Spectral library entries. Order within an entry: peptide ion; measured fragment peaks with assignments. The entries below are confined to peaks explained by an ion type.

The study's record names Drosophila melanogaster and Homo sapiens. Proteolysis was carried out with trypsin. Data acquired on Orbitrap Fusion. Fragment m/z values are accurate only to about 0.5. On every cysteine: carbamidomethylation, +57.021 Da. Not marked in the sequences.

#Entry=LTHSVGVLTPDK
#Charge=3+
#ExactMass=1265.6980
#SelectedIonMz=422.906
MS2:
110.29|328 <Imm-H>
147.23|340 <y1>
187.26|205 <a2>
262.20|310 <y2>
341.23|141 <y3-H2O>
359.25|1000 <y3>
360.28|154 <y3 isotope>
439.21|149 <b4>
460.22|419 <y4>
520.28|142 <b5-H2O>
555.30|156 <y5-H2O>
573.31|240 <y5>
577.24|163 <y11++ or b6-H2O>
595.23|360 <b6>
694.32|229 <b7>
Estimated probability: 0.99

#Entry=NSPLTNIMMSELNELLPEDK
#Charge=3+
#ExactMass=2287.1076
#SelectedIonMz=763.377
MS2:
129.03|58 <y1-H2O>
147.07|49 <y1>
174.04|96 <a2>
202.04|72 <b2>
244.07|105 <y2-H2O>
262.10|168 <y2>
470.17|107 <y4-H2O or y8-H2O++>
488.13|1000 <y4>
489.09|236 <y4 isotope>
601.13|208 <y5>
602.11|74 <y5 isotope>
627.14|50 <b6>
714.22|116 <y6>
715.31|49 <y6 isotope>
722.20|65 <b7-H2O>
723.18|105 <b13++ or b7-NH3>
740.21|145 <b7>
741.25|64 <b7 isotope>
843.27|69 <y7>
853.27|47 <b8-H2O>
854.24|75 <b8-NH3>
855.20|52 <b8-NH3 isotope>
871.34|82 <b8>
957.32|146 <y8>
958.34|69 <y8 isotope>
1070.45|73 <y9>
Estimated probability: 0.99

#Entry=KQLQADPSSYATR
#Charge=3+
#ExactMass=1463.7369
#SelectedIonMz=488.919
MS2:
129.16|1000 <b2++>
136.10|544 <Imm-Y>
157.07|230 <y1-H2O>
175.14|360 <y1>
276.17|170 <y2>
347.21|373 <y3>
370.20|225 <b3>
391.30|280 <y7++ or b7++>
470.22|177 <a4>
498.34|180 <b4>
510.25|366 <y4>
569.35|155 <b5>
597.23|602 <y5>
598.19|195 <y5 isotope>
684.26|976 <y6 or b6>
763.28|154 <y7-H2O or b7-H2O>
781.27|433 <y7 or b7>
Estimated probability: 0.99

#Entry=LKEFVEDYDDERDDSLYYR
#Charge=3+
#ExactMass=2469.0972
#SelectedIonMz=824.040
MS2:
136.05|44 <Imm-Y>
175.10|67 <y1>
225.09|34 <b2-NH3>
242.13|198 <b2>
371.17|140 <b3>
372.12|34 <b3 isotope>
599.76|43 <y9-H2O++>
608.80|405 <y9++>
666.79|116 <y10++>
701.26|150 <y5>
786.51|222 <y18+++>
805.41|307 <y12++>
816.22|67 <y6>
818.10|34 <prec-H2O+++>
862.86|139 <y13++>
918.40|64 <y14-H2O++>
927.48|335 <y14++>
976.96|327 <y15++>
1050.56|633 <y16++>
1106.05|206 <y17-H2O++>
1115.01|1000 <y17++>
Estimated probability: 0.99

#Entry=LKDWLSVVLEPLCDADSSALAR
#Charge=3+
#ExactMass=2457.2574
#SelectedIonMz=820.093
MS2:
175.06|395 <y1>
272.05|335 <b4++>
604.14|802 <y6>
638.28|1000 <y12++>
719.12|494 <y7>
790.30|498 <y8>
905.33|902 <y9>
941.27|431 <b8>
1065.31|775 <y10>
1066.43|340 <y10 isotope>
1178.36|436 <y11>
Estimated probability: 0.99